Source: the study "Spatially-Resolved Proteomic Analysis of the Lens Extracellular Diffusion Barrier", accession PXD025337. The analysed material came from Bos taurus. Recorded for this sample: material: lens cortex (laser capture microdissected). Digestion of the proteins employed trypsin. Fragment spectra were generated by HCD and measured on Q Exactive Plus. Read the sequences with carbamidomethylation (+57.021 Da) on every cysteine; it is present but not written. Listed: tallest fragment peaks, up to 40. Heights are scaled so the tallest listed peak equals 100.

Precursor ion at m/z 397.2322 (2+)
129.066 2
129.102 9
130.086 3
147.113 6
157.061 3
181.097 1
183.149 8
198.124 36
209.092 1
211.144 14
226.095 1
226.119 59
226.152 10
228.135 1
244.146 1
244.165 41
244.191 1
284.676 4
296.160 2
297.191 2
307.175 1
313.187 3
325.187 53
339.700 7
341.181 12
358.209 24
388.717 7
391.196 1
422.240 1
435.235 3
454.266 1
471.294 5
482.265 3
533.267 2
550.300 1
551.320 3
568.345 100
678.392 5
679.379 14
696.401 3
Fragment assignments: 129.102: y1-18 | 130.086: y1-17 | 147.113: y1 | 183.149: int. PL-28 | 198.124: a2 | 209.092: b2-17 | 211.144: int. PL | 226.119: b2 | 228.135: int. LN | 244.165: y2 | 284.676: y5^2 | 325.187: int. PLN | 341.181: y3-17 | 358.209: y3 | 388.717: prec-17^2 | 422.240: int. PLNP | 454.266: y4-17 | 471.294: y4 | 533.267: b5-17 | 550.300: b5 | 551.320: y5-17 | 568.345: y5 | 679.379: y6-17 | 696.401: y6
Leading candidate: PQPLNPK (firm)
PTMs: none
Molecular formula: C36H60N10O10
Mass error: +0.6 ppm
Source protein: Beta-crystallin B2 (CRYBB2, P02522)
Position in protein: 12-18
Taxon: Bos taurus
Neutral mass: 792.450 Da